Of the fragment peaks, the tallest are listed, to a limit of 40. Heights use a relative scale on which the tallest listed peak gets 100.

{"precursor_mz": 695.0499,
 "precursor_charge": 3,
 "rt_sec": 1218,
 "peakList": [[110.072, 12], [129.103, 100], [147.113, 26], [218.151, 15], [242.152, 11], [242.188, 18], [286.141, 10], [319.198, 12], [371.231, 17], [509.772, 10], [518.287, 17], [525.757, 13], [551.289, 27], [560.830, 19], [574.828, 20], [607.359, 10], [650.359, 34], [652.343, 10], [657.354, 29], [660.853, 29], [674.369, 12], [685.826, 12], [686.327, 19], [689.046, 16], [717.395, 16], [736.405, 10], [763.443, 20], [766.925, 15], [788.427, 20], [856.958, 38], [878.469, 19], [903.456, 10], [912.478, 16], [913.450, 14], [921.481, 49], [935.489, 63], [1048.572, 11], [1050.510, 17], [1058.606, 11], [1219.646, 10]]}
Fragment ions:
110.072 Imm-H
129.103 y1-H2O
147.113 y1
218.151 y2
242.188 b2
286.141 int. LGD
319.198 y3
371.231 b3
509.772 b9-NH3^2+
518.287 b9^2+
551.289 y5
574.828 b10^2+
607.359 b5
650.359 y6
652.343 b12-NH3^2+
657.354 y18^3+
660.853 b12^2+
674.369 y13^2+
689.046 p-H2O^3+
717.395 b13^2+
736.405 b6
763.443 y7
766.925 b14^2+
788.427 y15^2+
856.958 y16^2+
878.469 y8
912.478 y17-H2O^2+
921.481 y17^2+
935.489 y9
1048.572 y10
1219.646 y12
Top candidate: LKEHVEKGNLGDIVTMTAK (firm, 99%)
Share of listed intensity explained: 85%
Cleavages seen: 16 of 18
Protein match: UDP-N-acetylglucosamine 3-dehydrogenase (MMP0352, Q6M0B9)
Position in protein: 133-151
Species: Methanococcus maripaludis
Neutral mass: 2082.128 Da
Residues the ladder does not order: G8-N9, T15-M16

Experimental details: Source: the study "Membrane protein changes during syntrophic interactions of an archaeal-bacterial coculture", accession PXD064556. Species listed for the study: Nitratidesulfovibrio vulgaris str. Hildenborough and Methanococcus maripaludis S2. Sample conditions: material: whole cells; medium: CCMA medium, anaerobic, 37 °C; time: stationary phase. Cleavage enzyme: trypsin. Fragmentation by HCD; spectra measured on Orbitrap Exploris 480.